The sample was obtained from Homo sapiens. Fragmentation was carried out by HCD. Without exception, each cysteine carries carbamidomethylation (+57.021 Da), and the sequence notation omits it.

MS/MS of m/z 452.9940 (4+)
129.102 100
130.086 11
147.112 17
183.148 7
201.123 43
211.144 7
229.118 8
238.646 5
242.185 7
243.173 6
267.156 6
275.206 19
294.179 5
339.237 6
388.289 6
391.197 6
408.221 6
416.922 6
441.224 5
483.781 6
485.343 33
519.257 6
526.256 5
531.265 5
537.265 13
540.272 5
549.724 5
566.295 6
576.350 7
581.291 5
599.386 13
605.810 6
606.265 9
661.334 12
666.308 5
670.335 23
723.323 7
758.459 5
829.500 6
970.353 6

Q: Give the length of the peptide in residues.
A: Number of residues: 15.

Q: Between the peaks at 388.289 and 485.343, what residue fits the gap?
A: gap=97.054; residue=proline (P); residue mass=97.053

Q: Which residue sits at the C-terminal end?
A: Lysine, written K.

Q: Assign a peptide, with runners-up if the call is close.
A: LKDLEEDHACIPIKK
Confidence: 99%
Runners-up: none in contention

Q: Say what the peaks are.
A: 129.102: y1-H2O, 130.086: y1-NH3, 147.112: y1, 242.185: b2, 243.173: y4(2+), 275.206: y2, 339.237: int PIK, 388.289: y3, 483.781: y8(2+), 485.343: y4, 526.256: b9(2+), 605.810: y10(2+), 606.265: b10(2+), 661.334: y11-H2O(2+), 670.335: y11(2+), 758.459: y6, 829.500: y7